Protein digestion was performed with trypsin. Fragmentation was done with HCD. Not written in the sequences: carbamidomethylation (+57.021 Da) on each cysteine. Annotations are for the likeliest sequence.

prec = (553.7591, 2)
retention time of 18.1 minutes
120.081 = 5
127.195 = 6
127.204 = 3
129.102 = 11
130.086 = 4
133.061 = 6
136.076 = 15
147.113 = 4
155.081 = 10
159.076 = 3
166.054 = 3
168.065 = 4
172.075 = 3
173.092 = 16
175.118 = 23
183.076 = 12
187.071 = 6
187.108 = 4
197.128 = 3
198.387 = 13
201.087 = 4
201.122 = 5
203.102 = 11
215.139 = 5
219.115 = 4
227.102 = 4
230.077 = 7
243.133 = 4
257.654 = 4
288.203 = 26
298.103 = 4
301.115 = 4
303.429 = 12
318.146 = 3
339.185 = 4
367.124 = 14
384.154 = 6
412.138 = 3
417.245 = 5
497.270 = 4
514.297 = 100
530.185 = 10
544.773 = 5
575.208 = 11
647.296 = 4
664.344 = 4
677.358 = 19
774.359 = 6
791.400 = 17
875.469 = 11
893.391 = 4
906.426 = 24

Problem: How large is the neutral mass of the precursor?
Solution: Subtract 1.00728 from the m/z and multiply the result by 2: 1105.504 Da.

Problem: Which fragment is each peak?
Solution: 175.12 y1 +R; 288.20 y2 +I; 417.25 y3 +E; 514.30 y4 +P; 257.65 y4 2+; 677.36 y5 +Y; 339.19 y5 2+; 791.40 y6 +N; 906.43 y7 +D; 201.09 b2 +EA; 497.27 y4-NH3; 183.08 b2-H2O; 298.10 b3-H2O; 412.14 b4-H2O; 575.21 b5-H2O; 173.09 a2; 159.08 internal AD-CO; 187.07 internal AD; 215.14 internal EI-CO; 227.10 internal PE; 230.08 internal DN; 243.13 internal EI; 301.12 internal ADN; 136.08 immonium Y

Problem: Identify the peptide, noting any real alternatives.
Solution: EADNYPEIR
How sure: firm, 99%
Runners-up: none found

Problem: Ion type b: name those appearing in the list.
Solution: b2.

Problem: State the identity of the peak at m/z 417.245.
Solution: At m/z 417.245: y3, corresponding to the last 3 residues (EIR), charge 1+.